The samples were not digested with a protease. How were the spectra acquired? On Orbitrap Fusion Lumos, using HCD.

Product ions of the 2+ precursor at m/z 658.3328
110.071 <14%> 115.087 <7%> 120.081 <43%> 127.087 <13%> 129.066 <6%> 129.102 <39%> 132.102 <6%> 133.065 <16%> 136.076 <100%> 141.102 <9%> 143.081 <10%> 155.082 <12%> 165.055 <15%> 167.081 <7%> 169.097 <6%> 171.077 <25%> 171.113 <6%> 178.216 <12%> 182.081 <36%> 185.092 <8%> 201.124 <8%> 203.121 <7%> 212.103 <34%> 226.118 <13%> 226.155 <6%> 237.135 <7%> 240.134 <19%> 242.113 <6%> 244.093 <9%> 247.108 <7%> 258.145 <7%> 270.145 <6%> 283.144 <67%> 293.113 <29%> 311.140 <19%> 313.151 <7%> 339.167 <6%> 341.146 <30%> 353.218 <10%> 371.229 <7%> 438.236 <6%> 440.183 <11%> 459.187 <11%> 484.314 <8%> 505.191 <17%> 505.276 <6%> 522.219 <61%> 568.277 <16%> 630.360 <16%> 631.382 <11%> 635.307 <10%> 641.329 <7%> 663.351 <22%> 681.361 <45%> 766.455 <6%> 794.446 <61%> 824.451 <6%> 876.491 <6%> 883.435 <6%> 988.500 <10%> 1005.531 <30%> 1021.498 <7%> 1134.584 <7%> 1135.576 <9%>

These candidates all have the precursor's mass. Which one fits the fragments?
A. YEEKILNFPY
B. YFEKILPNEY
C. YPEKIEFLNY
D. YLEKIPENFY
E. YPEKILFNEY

B, sequence YFEKILPNEY. The number of matched b and y ions is 3 for A, 10 for B, 2 for C, 2 for D and 3 for E.

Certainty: 99%
Fragment matches:
m/z 120.081: F immonium
m/z 136.076: Y immonium
m/z 182.081: y1
m/z 212.103: internal PN
m/z 240.134: internal EK-H2O
m/z 244.093: internal NE
m/z 258.145: internal EK
m/z 283.144: a2
m/z 293.113: y2-H2O
m/z 311.140: b2
m/z 341.146: internal PNE
m/z 353.218: internal EKI-H2O
m/z 371.229: internal EKI
m/z 440.183: b3
m/z 484.314: internal EKIL
m/z 505.191: y4-NH3
m/z 522.219: y4
m/z 568.277: b4
m/z 635.307: y5
m/z 663.351: b5-H2O
m/z 681.361: b5
m/z 766.455: a6
m/z 794.446: b6
m/z 876.491: y7
m/z 1134.584: b9
m/z 1135.576: y9-NH3